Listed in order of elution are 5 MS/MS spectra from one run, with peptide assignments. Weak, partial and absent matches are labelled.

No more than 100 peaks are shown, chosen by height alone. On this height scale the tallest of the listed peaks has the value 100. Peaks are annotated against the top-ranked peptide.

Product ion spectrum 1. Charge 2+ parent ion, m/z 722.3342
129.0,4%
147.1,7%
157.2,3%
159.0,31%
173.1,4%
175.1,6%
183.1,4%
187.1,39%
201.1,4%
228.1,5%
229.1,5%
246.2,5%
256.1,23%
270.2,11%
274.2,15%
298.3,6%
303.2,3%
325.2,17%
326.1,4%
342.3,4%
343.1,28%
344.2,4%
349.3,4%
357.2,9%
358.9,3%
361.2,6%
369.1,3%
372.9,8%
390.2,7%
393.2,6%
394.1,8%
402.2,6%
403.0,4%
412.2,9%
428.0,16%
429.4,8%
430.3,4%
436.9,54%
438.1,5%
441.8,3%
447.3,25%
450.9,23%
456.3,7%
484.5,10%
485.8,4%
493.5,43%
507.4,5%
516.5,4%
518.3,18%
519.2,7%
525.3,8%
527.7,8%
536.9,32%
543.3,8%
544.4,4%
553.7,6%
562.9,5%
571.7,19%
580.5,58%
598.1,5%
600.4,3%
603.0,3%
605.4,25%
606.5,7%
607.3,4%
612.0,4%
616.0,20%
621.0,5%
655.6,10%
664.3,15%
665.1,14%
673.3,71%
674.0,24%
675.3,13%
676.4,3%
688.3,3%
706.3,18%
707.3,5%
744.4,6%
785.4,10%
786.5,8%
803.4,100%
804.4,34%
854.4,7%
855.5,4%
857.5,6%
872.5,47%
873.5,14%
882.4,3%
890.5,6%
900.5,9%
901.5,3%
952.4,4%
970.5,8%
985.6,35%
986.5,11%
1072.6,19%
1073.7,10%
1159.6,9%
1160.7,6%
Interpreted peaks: 147.1 y1+, 159.0 a2+, 187.1 b2+, 246.2 a3+, 256.1 b3-H2O+, 274.2 b3+, 303.2 y2+, 343.1 b4-H2O+, 361.2 b4+, 390.2 y3+, 429.4 y4-H2O+, 436.9 y9-H3PO4++, 447.3 y4+, 456.3 b5-H2O+, 485.8 y9++, 493.5 y10-H3PO4++, 518.3 y5+, 519.2 y5+ isotope, 536.9 y11-H3PO4++, 543.3 b6-H3PO4+, 544.4 b6-H3PO4+ isotope, 580.5 y12-H3PO4++, 600.4 b13-H3PO4++, 605.4 y6+, 606.5 y6+ isotope, 616.0 y13-H3PO4++, 665.1 y13++, 673.3 prec-H3PO4++, 706.3 y7+, 707.3 y7+ isotope, 785.4 y8-H2O+, 803.4 y8+, 804.4 y8+ isotope, 872.5 y9-H3PO4+, 873.5 y9-H3PO4+ isotope, 952.4 y9-H2O+, 970.5 y9+, 985.6 y10-H3PO4+, 986.5 y10-H3PO4+ isotope, 1072.6 y11-H3PO4+, 1073.7 y11-H3PO4+ isotope, 1159.6 y12-H3PO4+, 1160.7 y12-H3PO4+ isotope
Best candidate: DASSLS[+79.9663]PTSAGSRK
Reliability: 0.99
Bonds covered: 13 of 13

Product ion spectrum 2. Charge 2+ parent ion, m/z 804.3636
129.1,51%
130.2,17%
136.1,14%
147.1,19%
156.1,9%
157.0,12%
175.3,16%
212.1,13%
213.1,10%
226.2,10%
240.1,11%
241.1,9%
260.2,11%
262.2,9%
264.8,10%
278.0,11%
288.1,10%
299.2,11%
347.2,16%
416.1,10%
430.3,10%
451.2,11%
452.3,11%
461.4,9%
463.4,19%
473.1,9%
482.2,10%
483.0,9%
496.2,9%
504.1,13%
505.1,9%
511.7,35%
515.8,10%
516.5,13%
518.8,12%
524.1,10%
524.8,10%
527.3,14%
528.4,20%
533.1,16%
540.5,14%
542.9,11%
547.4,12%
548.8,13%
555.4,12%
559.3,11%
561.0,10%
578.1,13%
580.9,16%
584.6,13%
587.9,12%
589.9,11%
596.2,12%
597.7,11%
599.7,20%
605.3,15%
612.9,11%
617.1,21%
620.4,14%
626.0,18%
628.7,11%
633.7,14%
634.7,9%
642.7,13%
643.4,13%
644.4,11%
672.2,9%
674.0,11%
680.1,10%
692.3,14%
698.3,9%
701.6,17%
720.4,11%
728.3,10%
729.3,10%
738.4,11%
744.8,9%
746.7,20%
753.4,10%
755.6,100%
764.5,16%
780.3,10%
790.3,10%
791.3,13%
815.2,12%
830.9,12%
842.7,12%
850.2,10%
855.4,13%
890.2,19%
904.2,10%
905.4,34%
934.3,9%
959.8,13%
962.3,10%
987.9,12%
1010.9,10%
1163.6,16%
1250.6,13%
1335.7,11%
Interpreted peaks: 129.1 a1+, 136.1 imm(Y), 147.1 y1+, 226.2 b2-H3PO4+, 260.2 y2+, 347.2 y3+, 605.3 y6+, 720.4 y7+, 755.6 prec-H3PO4++, 790.3 b7-H3PO4+, 905.4 b8-H3PO4+, 962.3 b9-H3PO4+, 1163.6 b11-H3PO4+, 1250.6 b12-H3PO4+
Best candidate: RS[+79.9663]SNYSLDGSNSLK
Reliability: 0.60
Alternative assignments: RSS[+79.9663]NYSLDGSNSLK, 0.25; RSSNYS[+79.9663]LDGSNSLK, 0.10
The peaks do not settle the modification site.

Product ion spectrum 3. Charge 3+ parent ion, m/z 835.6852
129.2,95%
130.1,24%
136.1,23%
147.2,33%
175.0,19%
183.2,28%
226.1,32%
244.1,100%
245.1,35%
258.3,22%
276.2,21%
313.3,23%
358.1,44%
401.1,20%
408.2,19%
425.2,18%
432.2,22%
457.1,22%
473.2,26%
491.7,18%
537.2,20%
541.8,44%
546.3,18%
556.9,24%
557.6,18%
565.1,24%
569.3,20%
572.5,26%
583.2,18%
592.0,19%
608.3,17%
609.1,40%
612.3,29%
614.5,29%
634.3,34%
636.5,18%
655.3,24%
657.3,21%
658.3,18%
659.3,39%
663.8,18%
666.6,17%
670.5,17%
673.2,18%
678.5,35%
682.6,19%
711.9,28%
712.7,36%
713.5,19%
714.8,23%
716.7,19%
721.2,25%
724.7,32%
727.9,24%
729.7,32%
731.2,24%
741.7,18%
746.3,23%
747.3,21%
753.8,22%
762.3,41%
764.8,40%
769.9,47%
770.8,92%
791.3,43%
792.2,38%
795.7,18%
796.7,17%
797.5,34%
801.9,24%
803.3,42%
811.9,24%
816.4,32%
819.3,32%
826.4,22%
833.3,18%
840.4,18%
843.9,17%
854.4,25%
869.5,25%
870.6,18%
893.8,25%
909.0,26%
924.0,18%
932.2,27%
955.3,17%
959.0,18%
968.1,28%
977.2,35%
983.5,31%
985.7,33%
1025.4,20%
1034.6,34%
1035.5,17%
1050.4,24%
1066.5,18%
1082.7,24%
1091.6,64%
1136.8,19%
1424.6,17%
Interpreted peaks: 129.2 y1-H2O+, 147.2 y1+, 226.1 y2-H2O+ or b2-NH3+, 244.1 y2+, 358.1 y3+ or b3+, 473.2 b4+, 546.3 y5+, 655.3 b11-H3PO4++ or b17-H3PO4+++, 659.3 y6+, 678.5 y17+++, 712.7 b12-H3PO4++, 716.7 y18+++ or b18+++, 769.9 b13-H3PO4++, 803.3 prec-H3PO4+++, 819.3 b13++, 840.4 y14++, 869.5 y8+, 924.0 b15++, 955.3 b8+, 968.1 y17-H3PO4++, 983.5 y9+, 1025.4 b18-H3PO4++ or y18-H3PO4++
Best candidate: KNDDS[+79.9663]ADERES[+79.9663]DNPILTSNPK
Reliability: 0.99
Bonds covered: 9 of 20

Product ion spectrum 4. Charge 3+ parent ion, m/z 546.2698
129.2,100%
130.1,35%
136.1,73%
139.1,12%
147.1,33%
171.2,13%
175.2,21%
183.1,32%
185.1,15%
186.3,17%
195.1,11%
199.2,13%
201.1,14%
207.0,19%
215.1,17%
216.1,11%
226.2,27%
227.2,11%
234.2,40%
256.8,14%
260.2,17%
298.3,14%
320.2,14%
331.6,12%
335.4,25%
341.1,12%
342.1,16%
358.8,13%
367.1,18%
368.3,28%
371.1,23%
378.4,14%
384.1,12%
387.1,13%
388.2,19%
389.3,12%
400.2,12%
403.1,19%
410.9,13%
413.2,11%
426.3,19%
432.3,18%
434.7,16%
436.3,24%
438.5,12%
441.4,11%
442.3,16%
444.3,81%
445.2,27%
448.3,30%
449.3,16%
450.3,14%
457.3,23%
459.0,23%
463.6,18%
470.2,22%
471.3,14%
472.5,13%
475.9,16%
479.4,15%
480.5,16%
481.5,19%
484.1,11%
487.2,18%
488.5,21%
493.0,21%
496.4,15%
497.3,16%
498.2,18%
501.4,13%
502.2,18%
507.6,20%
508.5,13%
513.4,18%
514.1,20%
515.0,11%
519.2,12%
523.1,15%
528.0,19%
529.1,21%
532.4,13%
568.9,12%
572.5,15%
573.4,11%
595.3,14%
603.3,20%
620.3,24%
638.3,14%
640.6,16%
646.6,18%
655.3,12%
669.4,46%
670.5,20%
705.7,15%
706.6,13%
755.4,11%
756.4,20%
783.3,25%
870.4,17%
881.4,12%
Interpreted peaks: 129.2 y1-H2O+, 136.1 imm(Y), 147.1 y1+, 234.2 y2+, 260.2 b2+, 441.4 b7++, 444.3 y4+, 445.2 y4+ isotope, 532.4 y10++, 572.5 y5+, 669.4 y6+, 670.5 y6+ isotope, 756.4 y7+, 881.4 b7+
Best candidate: KMS[+79.9663]FSGYSPKPISK
Reliability: 0.55
Alternative assignments: KMSFS[+79.9663]GYSPKPISK, 0.35; KMSFSGYS[+79.9663]PKPISK, 0.05
The peaks do not settle the modification site.

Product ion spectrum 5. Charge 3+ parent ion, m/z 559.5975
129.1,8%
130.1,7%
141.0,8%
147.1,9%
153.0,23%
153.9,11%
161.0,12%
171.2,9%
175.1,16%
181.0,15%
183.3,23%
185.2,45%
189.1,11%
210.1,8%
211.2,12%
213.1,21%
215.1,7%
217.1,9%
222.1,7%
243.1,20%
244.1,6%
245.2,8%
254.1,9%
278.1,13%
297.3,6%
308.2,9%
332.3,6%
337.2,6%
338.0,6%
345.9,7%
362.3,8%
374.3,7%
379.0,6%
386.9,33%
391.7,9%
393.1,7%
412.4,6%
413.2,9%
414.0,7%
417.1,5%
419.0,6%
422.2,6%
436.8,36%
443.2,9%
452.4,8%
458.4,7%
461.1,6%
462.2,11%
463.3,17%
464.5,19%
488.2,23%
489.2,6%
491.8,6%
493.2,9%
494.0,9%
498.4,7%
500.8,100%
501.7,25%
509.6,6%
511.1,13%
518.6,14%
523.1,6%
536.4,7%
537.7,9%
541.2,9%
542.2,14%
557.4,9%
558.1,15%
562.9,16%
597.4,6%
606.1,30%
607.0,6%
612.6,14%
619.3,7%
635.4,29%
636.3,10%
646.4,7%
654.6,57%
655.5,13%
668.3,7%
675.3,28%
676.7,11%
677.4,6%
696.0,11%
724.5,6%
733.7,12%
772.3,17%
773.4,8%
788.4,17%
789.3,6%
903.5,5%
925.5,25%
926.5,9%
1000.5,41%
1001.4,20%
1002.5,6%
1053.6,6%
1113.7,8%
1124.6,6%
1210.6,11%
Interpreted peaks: 161.0 a2+, 175.1 y1+, 189.1 b2+, 374.3 y3+, 386.9 y6++, 436.8 y11+++, 452.4 y7++, 488.2 y4+, 489.2 y4+ isotope, 500.8 y8++, 557.4 y9++, 606.1 y10++, 635.4 y5+, 636.3 y5+ isotope, 654.6 y11++, 677.4 b6+, 696.0 y12-H3PO4++, 772.3 y6+, 773.4 y6+ isotope, 788.4 y13++, 903.5 y7+, 1000.5 y8+, 1001.4 y8+ isotope, 1113.7 y9+, 1210.6 y10+
Best candidate: TST[+79.9663]PPLPMHFNAQR
Reliability: 0.90
Alternative assignments: TS[+79.9663]TPPLPMHFNAQR, 0.05
The peaks do not settle the modification site.
Bonds covered: 12 of 13

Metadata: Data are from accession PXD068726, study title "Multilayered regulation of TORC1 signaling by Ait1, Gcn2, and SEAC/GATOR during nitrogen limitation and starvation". Sample: Saccharomyces cerevisiae. The study examines how the TORC1 regulators Ait1, Gcn2 and SEAC/GATOR tune TORC1 signalling in budding yeast as cells shift from glutamine to proline medium and then to complete nitrogen starvation. Phosphoproteomics, with total protein measured from the enrichment flow-through, is compared across mutant strains and nitrogen conditions. Cleavage enzyme: trypsin. Instrument used: Orbitrap Fusion Lumos. Low-resolution MS/MS; allow 0.5 m/z on fragment masses.